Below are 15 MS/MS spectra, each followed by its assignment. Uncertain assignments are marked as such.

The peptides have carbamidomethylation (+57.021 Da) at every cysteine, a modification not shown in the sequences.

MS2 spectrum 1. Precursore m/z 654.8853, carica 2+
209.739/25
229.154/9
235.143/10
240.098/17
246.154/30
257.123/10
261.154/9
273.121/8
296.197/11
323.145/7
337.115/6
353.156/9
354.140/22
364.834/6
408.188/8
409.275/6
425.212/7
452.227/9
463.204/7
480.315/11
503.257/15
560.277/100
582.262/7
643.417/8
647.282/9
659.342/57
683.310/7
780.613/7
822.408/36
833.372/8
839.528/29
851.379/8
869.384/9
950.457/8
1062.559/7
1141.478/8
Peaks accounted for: {"261.154": "y2", "643.417": "y6", "839.528": "y8", "257.123": "b2", "240.098": "b2-NH3", "353.156": "b3-H2O", "354.140": "b3-NH3", "452.227": "b4-H2O", "296.197": "int. VPV", "480.315": "int. PVVLA"}
Rank 1: QQNVPVVLAVNK
Certainty: strong, 85%
Also possible: n/a

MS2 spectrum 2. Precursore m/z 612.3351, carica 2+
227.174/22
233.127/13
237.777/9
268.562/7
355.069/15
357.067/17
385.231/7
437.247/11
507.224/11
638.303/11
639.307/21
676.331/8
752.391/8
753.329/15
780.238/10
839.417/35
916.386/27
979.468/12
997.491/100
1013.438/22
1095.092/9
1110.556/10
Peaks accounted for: none made
Rank 1: no peptide assigned

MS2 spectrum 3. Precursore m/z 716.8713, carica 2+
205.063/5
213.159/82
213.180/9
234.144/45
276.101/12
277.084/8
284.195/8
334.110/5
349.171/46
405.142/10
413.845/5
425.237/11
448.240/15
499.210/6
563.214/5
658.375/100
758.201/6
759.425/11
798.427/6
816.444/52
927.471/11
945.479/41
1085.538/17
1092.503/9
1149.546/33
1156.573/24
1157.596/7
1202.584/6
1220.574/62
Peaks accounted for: none made
Rank 1: unassigned

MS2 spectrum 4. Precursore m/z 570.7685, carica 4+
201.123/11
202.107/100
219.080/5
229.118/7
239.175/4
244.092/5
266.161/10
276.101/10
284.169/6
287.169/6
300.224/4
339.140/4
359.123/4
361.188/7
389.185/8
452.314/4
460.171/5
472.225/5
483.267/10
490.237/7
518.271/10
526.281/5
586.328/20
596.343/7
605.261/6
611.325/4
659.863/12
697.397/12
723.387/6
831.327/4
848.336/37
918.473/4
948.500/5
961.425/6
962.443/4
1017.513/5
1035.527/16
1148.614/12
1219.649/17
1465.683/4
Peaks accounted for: none made
Rank 1: no confident match

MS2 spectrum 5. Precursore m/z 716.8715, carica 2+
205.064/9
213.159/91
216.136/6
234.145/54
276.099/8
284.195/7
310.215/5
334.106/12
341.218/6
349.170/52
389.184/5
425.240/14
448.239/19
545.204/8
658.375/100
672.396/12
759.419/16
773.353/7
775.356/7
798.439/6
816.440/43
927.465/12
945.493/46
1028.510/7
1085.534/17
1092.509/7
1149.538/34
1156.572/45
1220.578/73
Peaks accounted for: none made
Rank 1: not identified

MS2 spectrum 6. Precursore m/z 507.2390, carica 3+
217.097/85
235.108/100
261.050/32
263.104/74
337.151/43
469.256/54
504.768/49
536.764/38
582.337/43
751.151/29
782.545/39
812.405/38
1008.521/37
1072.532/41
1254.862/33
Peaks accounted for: {"469.256": "y4", "582.337": "y5", "1072.532": "y9", "536.764": "y9++", "263.104": "b2", "504.768": "y9-CH4SO++", "235.108": "a2"}
Rank 1: FDGQPVM[+15.9949]M[+15.9949]LGHQK
Certainty: strong, 90%
Also possible: n/a

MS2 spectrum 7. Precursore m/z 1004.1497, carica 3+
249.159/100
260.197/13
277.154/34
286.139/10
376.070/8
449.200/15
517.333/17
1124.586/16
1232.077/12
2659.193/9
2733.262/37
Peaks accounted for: {"260.197": "y2", "517.333": "y5", "1232.077": "y22++", "277.154": "b2", "449.200": "b4", "2733.262": "b25-H2O", "249.159": "a2", "286.139": "int. LGD"}
Rank 1: YLGDVETNEADDRVLESETLEDGSILK
Certainty: weak, 60%
Also possible: n/a

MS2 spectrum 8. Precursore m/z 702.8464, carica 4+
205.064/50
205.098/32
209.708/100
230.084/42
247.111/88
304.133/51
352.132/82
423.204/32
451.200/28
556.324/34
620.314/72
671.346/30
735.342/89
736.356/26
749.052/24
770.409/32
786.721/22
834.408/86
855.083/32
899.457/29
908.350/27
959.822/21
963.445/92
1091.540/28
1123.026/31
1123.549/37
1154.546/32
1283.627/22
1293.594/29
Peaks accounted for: none made
Rank 1: no peptide assigned

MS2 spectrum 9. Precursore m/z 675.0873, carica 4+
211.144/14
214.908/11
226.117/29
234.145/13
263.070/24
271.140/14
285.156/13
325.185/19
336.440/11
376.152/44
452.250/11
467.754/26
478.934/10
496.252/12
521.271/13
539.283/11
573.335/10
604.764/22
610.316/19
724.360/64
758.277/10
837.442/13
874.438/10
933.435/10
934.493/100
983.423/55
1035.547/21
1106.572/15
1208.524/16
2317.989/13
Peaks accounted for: {"234.145": "y2", "452.250": "y4", "539.283": "y5", "610.316": "y6", "724.360": "y7", "837.442": "y8", "934.493": "y9", "467.754": "y9++", "1035.547": "y10", "1106.572": "y11", "263.070": "b2", "376.152": "b3", "983.423": "b9", "1208.524": "b11", "604.764": "b11++", "521.271": "y5-H2O", "211.144": "int. PI", "226.117": "int. PQ", "271.140": "int. VGN", "285.156": "int. QVG", "325.185": "int. PQV", "496.252": "int. PQVGN"}
Rank 1: M[+15.9949]DIIQHGGDPQVGNLATPINASAFSK
Certainty: very strong, 99%
Also possible: n/a

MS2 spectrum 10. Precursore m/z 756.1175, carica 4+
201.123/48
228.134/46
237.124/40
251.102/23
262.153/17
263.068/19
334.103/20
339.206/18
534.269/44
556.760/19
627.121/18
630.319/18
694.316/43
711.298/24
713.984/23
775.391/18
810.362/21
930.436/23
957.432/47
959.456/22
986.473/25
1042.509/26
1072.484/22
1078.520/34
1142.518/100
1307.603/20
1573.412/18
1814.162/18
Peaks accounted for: {"262.153": "y2", "694.316": "y6", "930.436": "y8", "1142.518": "y10", "1042.509": "y18++", "711.298": "b6", "810.362": "b7", "630.319": "y6-CH4SO", "1078.520": "y10-CH4SO", "1307.603": "b11-NH3", "237.124": "a2", "228.134": "int. VQ", "263.068": "int. M[+15.9949]D", "334.103": "int. M[+15.9949]DA"}
Rank 1: YTM[+15.9949]DALVQLCLEANLKPDHVVGM[+15.9949]ESR
Certainty: strong, 90%
Also possible: n/a

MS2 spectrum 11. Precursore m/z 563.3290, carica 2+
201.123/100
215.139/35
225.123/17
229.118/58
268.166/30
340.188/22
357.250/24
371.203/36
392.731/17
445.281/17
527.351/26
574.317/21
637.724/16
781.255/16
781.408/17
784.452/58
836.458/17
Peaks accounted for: {"445.281": "y4", "574.317": "y5", "784.452": "y7", "392.731": "y7++", "229.118": "b2", "201.123": "a2", "340.188": "int. PLE"}
Rank 1: DLLPLEVAQK
Certainty: strong, 85%
Also possible: n/a

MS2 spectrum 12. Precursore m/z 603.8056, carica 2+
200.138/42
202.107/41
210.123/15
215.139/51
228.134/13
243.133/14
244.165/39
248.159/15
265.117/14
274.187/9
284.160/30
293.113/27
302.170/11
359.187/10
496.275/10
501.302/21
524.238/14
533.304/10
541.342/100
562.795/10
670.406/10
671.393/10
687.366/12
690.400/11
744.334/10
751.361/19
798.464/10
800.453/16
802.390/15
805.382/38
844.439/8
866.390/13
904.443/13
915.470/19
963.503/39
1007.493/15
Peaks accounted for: {"524.238": "y4", "751.361": "y6", "866.390": "y7", "228.134": "b2", "687.366": "y6-CH4SO", "802.390": "y7-CH4SO", "210.123": "b2-H2O", "200.138": "a2"}
Rank 1: QVLDNLTM[+15.9949]EK
Certainty: strong, 85%
Also possible: n/a

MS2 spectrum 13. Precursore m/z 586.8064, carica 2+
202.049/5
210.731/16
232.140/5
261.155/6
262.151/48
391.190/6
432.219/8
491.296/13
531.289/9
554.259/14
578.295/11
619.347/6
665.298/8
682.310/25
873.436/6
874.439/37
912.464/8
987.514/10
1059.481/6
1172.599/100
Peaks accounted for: none made
Rank 1: none found

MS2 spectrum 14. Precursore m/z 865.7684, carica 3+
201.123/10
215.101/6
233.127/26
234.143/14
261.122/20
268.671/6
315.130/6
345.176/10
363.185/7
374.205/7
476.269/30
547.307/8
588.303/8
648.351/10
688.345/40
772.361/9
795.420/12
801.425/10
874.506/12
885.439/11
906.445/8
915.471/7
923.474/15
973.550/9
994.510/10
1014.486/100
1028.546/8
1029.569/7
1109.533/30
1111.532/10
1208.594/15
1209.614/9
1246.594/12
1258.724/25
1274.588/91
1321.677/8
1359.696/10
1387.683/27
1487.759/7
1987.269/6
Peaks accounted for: {"234.143": "y2", "363.185": "y3", "476.269": "y4", "547.307": "y5", "648.351": "y6", "795.420": "y7", "923.474": "y8", "994.510": "y9", "1109.533": "y10", "1208.594": "y11", "1321.677": "y12", "772.361": "b6", "885.439": "b7", "1014.486": "b8", "1111.532": "b9", "1274.588": "b10", "1387.683": "b11", "345.176": "y3-H2O", "906.445": "y8-NH3", "1246.594": "a10", "215.101": "int. VD", "233.127": "int. PY-CO", "261.122": "int. PY", "315.130": "int. DAQ", "374.205": "int. PYI"}
Rank 1: [-17.0265]-QIFERDIEPYIVDAQFTALESK
Certainty: very strong, 99%
Also possible: n/a

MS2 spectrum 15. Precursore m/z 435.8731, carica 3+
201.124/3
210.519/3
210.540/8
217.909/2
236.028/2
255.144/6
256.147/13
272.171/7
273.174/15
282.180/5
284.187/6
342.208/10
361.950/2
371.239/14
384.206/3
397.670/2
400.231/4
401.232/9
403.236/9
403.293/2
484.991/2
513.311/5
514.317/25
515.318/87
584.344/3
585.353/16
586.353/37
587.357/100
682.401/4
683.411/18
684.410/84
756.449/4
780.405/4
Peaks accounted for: none made
Rank 1: unknown

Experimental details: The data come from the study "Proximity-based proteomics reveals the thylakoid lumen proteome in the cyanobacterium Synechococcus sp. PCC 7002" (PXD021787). Organisms in this study: Synechococcus sp. and Picosynechococcus sp. PCC 7002. Peptides were produced with trypsin as the protease. Mass spectrometer used: Q Exactive HF-X. Fragment m/z values are singly charged equivalents where a charge could be assigned, and as recorded otherwise.